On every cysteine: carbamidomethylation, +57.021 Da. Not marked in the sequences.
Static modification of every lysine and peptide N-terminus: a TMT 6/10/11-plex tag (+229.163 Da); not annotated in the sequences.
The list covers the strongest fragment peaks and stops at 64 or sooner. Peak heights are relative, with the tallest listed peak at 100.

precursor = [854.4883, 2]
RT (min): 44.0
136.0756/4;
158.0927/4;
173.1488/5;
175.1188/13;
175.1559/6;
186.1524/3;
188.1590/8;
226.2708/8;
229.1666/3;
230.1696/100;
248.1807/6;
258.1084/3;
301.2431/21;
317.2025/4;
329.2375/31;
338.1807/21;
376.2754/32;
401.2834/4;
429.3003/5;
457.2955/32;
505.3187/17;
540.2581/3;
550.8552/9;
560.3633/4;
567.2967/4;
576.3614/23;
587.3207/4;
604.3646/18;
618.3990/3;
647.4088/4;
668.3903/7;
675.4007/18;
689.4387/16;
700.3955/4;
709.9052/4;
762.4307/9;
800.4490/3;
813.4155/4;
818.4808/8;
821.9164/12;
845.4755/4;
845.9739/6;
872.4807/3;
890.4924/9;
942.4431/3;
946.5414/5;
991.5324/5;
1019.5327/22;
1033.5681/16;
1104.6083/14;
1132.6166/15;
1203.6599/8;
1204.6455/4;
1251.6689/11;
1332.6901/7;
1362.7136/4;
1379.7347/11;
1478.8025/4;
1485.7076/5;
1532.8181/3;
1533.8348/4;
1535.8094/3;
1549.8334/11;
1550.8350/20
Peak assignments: 376.2754 y1 +K, 505.3187 y2 +E, 576.3614 y3 +A, 689.4387 y4 +I, 818.4808 y5 +E, 946.5414 y6 +Q, 1033.5681 y7 +S, 1104.6083 y8 +A, 1251.6689 y9 +F, 1379.7347 y10 +Q, 329.2375 b1 +V, 457.2955 b2 +Q, 604.3646 b3 +F, 675.4007 b4 +A, 762.4307 b5 +S, 890.4924 b6 +Q, 1019.5327 b7 +E, 1132.6166 b8 +I, 1203.6599 b9 +A, 1332.6901 b10 +E, 1362.7136 y10-NH3, 872.4807 b6-H2O, 301.2431 a1, 429.3003 a2, 647.4088 a4, 845.4755 precursor-H2O(2+), 845.9739 precursor-NH3(2+), 258.1084 QE internal, 230.1696 whole tag
Best candidate: VQFASQEIAEK (0.70) / VQFASQELAEK (0.30)
The sequence fits with Ile and with Leu.
Precursor neutral mass: 1706.962 Da

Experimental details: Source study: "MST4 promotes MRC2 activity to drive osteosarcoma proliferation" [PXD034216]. The sample was obtained from Homo sapiens. Sample details: strain: SaOS-2; material: osteosarcoma cells; tmt mix: MST4 overexpression and empty vector control, three replicates each. Protease used: trypsin. The mass spectrometer used was Orbitrap Fusion, with HCD as the fragmentation method.